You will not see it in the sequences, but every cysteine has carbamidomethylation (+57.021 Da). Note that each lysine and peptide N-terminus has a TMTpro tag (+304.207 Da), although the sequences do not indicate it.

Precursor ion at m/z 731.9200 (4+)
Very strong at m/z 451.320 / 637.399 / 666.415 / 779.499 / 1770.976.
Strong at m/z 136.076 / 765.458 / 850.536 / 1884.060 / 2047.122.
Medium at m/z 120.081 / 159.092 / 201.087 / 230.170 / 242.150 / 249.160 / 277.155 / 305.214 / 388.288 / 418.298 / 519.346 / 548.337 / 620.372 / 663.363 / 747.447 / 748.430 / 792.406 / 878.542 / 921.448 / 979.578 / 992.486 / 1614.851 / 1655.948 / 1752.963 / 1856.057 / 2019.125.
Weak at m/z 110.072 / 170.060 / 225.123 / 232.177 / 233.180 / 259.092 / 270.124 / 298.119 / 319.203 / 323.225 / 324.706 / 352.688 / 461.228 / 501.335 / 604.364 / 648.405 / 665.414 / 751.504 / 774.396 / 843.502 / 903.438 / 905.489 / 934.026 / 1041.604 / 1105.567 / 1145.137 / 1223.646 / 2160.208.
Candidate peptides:
  LTFLAEEDKDLYIQWK [firm, 99%]
PTMs: only the fixed ones
Molecular formula: C119[13C]21H217N23[15N]6O37
Calculated mass: 2923.6517 Da
Mass error: -0.3 ppm
Share of listed intensity explained: 89%
Bond coverage: 14 of 15
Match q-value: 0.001
Protein: Dipeptidyl peptidase 3 (DPP3, A0A9F2QZN9)
Assignments: imm. F = 120.081 | imm. Y = 136.076 | imm. W = 159.092 | int AE = 201.087 | int IQ = 242.150 | int LY-CO = 249.160 | int EE = 259.092 | int LY = 277.155 | intact tag = 305.214 | y2 2+ = 319.203 | b1 = 418.298 | y1 = 451.320 | b2-H2O = 501.335 | b2 = 519.346 | int DK = 548.337 | y2-NH3 = 620.372 | y2 = 637.399 | b3-H2O = 648.405 | int DKD = 663.363 | b3 = 666.415 | y3-H2O = 747.447 | y3-NH3 = 748.430 | a4 = 751.504 | y3 = 765.458 | b4 = 779.499 | int EDKD = 792.406 | b5 = 850.536 | y4 = 878.542 | b11-NH3 2+ = 934.026 | b6 = 979.578 | y5 = 1041.604 | b8 = 1223.646 | b9 = 1655.948 | b10-H2O = 1752.963 | b10 = 1770.976 | a11 = 1856.057 | b11 = 1884.060 | a12 = 2019.125 | b12 = 2047.122 | b13 = 2160.208

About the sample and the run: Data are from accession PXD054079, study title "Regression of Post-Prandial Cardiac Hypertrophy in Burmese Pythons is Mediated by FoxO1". Origin (species): Python bivittatus. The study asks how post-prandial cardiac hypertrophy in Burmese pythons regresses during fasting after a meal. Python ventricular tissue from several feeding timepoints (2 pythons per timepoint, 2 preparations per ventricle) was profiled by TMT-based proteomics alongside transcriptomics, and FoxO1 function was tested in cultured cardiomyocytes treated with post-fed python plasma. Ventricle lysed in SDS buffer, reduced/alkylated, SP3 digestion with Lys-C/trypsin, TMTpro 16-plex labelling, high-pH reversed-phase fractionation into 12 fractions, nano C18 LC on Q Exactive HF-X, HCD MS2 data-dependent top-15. Sample conditions: material: heart ventricle tissue; mixed: pooled feeding timepoints (TMT multiplex). Protein digestion was performed with trypsin. The spectra were recorded on Q Exactive HF-X. Fragment peaks have been charge-reduced to 1+ wherever their charge could be determined.